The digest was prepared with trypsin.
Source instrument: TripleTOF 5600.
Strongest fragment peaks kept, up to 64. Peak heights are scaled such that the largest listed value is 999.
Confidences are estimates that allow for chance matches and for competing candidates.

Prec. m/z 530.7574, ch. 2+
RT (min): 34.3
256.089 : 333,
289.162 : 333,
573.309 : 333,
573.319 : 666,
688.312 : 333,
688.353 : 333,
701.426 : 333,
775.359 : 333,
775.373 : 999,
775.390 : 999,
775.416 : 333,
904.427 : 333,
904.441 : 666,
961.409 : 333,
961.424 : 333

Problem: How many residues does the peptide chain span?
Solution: 10 residues long.

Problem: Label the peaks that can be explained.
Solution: y2 +NR at 289.162, y5 +GNI at 573.309, y7 +SD at 775.373, y8 +E at 904.427, y9 +G at 961.424

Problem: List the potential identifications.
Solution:
* VGESDGNINR 0.99

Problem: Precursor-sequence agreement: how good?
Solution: The theoretical m/z is 530.7545, which gives an error of +5.4 ppm.

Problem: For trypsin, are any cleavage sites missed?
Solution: The peptide contains none.

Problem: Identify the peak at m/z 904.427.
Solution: Peak m/z 904.427 -> y8: the last 8 residues (ESDGNINR), charge 1+.

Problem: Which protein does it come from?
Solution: DUF1499 domain-containing protein (CHLRE_11g468750v5, A8JC47), residues 196 to 205.